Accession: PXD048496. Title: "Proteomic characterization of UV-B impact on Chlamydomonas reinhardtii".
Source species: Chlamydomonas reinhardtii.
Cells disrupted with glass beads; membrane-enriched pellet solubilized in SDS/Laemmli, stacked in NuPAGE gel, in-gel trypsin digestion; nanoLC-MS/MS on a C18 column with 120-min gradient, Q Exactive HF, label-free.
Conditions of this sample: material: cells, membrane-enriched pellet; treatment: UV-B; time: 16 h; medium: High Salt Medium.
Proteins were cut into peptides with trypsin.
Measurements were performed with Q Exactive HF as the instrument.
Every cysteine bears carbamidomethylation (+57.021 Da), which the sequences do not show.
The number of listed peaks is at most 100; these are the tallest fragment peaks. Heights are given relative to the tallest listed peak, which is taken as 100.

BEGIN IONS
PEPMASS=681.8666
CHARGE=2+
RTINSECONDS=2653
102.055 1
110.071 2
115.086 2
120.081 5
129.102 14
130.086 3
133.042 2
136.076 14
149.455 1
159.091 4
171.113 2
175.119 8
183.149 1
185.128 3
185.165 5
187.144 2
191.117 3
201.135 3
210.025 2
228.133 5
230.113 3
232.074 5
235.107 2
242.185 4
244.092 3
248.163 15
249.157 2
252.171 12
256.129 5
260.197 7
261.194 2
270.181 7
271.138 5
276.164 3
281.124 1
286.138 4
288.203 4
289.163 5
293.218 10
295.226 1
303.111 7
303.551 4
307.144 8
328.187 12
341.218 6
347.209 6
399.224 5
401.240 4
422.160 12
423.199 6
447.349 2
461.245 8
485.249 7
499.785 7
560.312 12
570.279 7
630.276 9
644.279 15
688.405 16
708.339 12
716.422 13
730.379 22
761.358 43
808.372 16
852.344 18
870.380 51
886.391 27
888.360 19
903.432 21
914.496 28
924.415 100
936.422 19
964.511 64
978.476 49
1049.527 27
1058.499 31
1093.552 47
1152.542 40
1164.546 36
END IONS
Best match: K[Formyl]LEEFNNLVTK
Estimated probability: 25%
Other candidates: [Formyl]-KLEEFNNLVTK, 20%; anything else, 55%
Measured neutral mass: 1361.719 Da
Interpreted peaks, assuming the first:
mz,ion
102.06,E immonium
120.08,F immonium
129.10,a1
130.09,y1-NH3
242.19,a2
248.16,y2
252.17,b2-H2O
270.18,b2
399.22,b3
688.41,y6
886.39,b7-NH3
903.43,b7
964.51,y8
1093.55,y9